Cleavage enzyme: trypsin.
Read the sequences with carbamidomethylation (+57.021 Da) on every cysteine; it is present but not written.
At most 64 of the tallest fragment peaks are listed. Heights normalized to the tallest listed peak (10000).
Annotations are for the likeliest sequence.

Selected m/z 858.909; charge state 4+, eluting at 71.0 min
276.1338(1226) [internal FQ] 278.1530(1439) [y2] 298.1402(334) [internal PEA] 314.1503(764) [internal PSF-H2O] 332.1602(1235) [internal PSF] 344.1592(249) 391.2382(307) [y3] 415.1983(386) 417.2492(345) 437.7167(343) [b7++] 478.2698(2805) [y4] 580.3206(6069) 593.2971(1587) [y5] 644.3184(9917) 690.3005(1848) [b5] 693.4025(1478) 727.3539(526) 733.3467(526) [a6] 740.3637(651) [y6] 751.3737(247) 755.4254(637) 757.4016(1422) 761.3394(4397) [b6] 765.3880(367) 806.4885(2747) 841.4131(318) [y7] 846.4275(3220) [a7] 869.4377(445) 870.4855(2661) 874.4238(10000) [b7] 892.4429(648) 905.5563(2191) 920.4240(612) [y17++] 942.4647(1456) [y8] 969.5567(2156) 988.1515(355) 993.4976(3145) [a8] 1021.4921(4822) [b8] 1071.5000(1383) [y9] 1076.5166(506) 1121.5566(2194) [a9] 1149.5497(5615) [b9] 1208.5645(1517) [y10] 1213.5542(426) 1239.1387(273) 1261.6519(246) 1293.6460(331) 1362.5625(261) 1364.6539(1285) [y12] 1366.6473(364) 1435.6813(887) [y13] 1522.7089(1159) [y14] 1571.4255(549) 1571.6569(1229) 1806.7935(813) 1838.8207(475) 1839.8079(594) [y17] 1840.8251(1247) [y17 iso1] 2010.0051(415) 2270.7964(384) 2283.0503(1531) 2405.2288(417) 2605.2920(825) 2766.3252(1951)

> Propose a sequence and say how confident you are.
FRCPEALFQPSFLGMESAGVHETTFN(deam)SIMK
How sure: 0.99
Other possibilities: none

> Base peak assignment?
m/z 874.4238 corresponds to b7, i.e. the first 7 residues (FRCPEAL), charge 1+.